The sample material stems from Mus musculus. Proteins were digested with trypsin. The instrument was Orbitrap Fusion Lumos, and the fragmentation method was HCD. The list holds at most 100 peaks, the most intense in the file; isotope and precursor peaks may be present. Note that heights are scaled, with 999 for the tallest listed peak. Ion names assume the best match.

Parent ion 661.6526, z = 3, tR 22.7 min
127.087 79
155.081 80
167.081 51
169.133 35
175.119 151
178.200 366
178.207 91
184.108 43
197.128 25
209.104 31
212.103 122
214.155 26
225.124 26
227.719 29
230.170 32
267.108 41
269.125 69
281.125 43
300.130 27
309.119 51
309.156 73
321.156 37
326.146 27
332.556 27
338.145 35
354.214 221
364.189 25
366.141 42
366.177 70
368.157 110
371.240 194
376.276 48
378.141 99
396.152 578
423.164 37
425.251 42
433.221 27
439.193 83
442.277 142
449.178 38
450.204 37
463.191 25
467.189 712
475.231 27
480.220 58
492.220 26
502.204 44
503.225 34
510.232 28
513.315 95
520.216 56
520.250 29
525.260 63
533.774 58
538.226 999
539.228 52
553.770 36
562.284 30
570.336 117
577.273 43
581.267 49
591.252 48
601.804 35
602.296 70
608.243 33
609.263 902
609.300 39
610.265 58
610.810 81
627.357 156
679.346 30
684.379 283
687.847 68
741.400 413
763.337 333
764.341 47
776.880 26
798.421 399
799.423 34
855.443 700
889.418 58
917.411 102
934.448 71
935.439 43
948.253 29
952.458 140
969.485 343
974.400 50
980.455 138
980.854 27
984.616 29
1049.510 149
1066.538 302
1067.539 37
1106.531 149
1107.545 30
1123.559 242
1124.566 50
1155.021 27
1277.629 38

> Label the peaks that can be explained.
  175.119 y_1 +R
  371.240 y_3 +PV
  442.277 y_4 +A
  513.315 y_5 +A
  570.336 y_6 +G
  627.357 y_7 +G
  684.379 y_8 +G
  741.400 y_9 +G
  798.421 y_10 +G
  855.443 y_11 +G
  969.485 y_12 +N
  1066.538 y_13 +P
  533.774 y_13²⁺
  1123.559 y_14 +G
  562.284 y_14²⁺
  610.810 y_15²⁺ +P
  1277.629 y_16 +G
  687.847 y_17²⁺ +P
  396.152 b_3 +[+42.0106]-SEH
  467.189 b_4 +A
  538.226 b_5 +A
  609.263 b_6 +A
  763.337 b_8 +PG
  917.411 b_10 +PG
  354.214 y_3-NH3
  425.251 y_4-NH3
  952.458 y_12-NH3
  1049.510 y_13-NH3
  525.260 y_13-NH3²⁺
  1106.531 y_14-NH3
  553.770 y_14-NH3²⁺
  602.296 y_15-NH3²⁺
  378.141 b_3-H2O
  449.178 b_4-H2O
  520.216 b_5-H2O
  591.252 b_6-H2O
  450.204 b_10-H2O²⁺
  368.157 a_3
  439.193 a_4
  510.232 a_5
  581.267 a_6
  889.418 a_10
  127.087 internal PG-CO
  155.081 internal PG
  169.133 internal PV-CO
  184.108 internal PN-CO
  197.128 internal PV
  209.104 internal HA
  212.103 internal PN
  267.108 internal EH
  269.125 internal GPN
  309.156 internal PGPG
  326.146 internal GPNG
  338.145 internal EHA
  366.177 internal PGPN
  480.220 internal PGPNGG
  520.250 internal PGPGPN
  539.228 b_5 13C
  610.265 b_6 13C
  764.341 b_8 13C
  799.423 y_10 13C
  1067.539 y_13 13C
  1124.566 y_14 13C

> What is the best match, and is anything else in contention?
[+42.0106]-SEHAAAPGPGPNGGGGGGAAPVR
Chance of being right: 0.99
Also possible: none